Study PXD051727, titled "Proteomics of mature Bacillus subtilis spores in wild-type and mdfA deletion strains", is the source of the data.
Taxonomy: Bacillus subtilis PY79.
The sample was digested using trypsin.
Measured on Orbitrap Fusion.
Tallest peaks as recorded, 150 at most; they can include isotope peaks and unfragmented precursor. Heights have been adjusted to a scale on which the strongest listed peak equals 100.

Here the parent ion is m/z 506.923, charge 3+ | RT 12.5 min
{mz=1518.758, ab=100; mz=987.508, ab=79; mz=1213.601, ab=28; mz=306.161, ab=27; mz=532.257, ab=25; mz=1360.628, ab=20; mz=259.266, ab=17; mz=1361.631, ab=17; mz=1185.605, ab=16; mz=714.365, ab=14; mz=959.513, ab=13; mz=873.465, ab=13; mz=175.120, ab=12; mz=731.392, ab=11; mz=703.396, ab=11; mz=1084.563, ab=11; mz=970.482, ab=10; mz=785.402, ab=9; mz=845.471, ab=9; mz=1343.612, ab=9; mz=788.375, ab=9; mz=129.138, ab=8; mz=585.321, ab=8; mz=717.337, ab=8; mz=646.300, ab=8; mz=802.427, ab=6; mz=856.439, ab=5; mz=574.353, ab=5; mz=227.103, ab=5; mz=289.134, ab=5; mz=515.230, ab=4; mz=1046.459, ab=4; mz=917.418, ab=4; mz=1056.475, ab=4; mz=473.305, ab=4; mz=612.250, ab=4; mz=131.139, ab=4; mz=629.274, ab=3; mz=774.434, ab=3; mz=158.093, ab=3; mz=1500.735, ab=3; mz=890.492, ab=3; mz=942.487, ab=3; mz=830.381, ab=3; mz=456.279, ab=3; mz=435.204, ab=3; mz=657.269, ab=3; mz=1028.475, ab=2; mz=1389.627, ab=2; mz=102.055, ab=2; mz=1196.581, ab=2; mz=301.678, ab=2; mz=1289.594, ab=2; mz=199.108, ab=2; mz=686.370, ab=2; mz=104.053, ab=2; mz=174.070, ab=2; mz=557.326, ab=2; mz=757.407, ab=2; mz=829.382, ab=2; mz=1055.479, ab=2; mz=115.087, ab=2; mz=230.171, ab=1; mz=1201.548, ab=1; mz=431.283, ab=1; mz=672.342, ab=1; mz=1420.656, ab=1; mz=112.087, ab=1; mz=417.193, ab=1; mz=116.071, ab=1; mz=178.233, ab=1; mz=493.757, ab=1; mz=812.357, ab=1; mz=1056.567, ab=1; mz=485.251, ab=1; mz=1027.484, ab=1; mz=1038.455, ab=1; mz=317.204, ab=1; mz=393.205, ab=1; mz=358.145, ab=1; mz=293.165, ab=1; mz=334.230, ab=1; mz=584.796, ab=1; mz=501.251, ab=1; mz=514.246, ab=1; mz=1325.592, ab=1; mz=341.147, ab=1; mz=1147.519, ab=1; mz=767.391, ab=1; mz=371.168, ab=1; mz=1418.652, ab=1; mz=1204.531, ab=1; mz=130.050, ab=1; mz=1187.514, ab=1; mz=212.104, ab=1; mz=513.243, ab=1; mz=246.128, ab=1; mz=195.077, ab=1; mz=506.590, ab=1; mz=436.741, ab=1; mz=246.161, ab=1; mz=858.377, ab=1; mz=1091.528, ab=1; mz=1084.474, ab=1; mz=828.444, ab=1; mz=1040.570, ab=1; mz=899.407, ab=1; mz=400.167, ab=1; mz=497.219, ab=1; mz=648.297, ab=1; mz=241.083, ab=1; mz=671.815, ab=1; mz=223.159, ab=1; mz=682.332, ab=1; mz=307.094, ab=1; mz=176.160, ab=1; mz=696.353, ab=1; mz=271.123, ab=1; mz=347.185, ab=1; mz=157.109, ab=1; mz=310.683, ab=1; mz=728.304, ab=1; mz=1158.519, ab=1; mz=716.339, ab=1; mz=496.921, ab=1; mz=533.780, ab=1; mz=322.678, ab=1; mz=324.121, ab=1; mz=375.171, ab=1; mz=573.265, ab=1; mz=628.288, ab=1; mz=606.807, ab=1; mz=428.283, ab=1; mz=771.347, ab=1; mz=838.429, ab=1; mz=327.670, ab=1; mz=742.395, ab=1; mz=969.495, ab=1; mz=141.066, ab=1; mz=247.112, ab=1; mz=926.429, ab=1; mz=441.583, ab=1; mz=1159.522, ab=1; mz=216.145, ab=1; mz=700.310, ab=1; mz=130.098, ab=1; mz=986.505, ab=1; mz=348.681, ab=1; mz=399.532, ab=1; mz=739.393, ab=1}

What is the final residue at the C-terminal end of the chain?
R = arginine.

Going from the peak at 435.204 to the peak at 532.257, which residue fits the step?
Delta = 97.053; match: proline (P) (residue mass 97.053).

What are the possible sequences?
  [TMT6plex]-SREEAANPEMR (confident)

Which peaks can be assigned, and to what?
imm E at 102.055; imm M at 104.053; imm R-NH3 at 112.087; tag reporter at 129.138; tag reporter at 131.139; y1-H2O+ at 157.109; y1-NH3+ at 158.093; y1+ at 175.120; int PE-CO at 199.108; int NP at 212.104; int PE at 227.103; whole tag at 230.171; y2-NH3+ at 289.134; b3-NH3++ at 293.165; b3++ at 301.678; y2+ at 306.161; b1+ at 317.204; int NPE at 341.147; int PEM at 358.145; b5-NH3++ at 393.205; y3-H2O+ at 417.193; y3+ at 435.204; b2-NH3+ at 456.279; b2+ at 473.305; b7-H2O++ at 485.251; precursor-NH3+++ at 501.251; y4-H2O+ at 514.246; y4-NH3+ at 515.230; y4+ at 532.257; b8-H2O++ at 533.780; a3+ at 574.353; b3-NH3+ at 585.321; y5-H2O+ at 628.288; y5-NH3+ at 629.274; y5+ at 646.300; y6-NH3+ at 700.310; a4+ at 703.396; b4-NH3+ at 714.365; y6+ at 717.337; b4+ at 731.392; y7-NH3+ at 771.347; a5+ at 774.434; b5-NH3+ at 785.402; y7+ at 788.375; b5+ at 802.427; a6+ at 845.471; b6-NH3+ at 856.439; b6+ at 873.465; y8-H2O+ at 899.407; y8+ at 917.418; a7+ at 959.513; b7-H2O+ at 969.495; b7-NH3+ at 970.482; b7+ at 987.508; y9+ at 1046.459; a8+ at 1056.567; b8+ at 1084.563; a9+ at 1185.605; b9-NH3+ at 1196.581; b9+ at 1213.601; precursor+ at 1518.758

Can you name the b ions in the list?
b1, b2, b3, b4, b5, b6, b7, b8 and b9.

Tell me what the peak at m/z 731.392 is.
Peak at m/z 731.392, assigned b4+: the first 4 residues (SREE), charge 1+.

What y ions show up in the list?
y1, y2, y3, y4, y5, y6, y7, y8 and y9.

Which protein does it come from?
Uncharacterized membrane protein YuzA (yuzA, O32087), residues 68 to 78.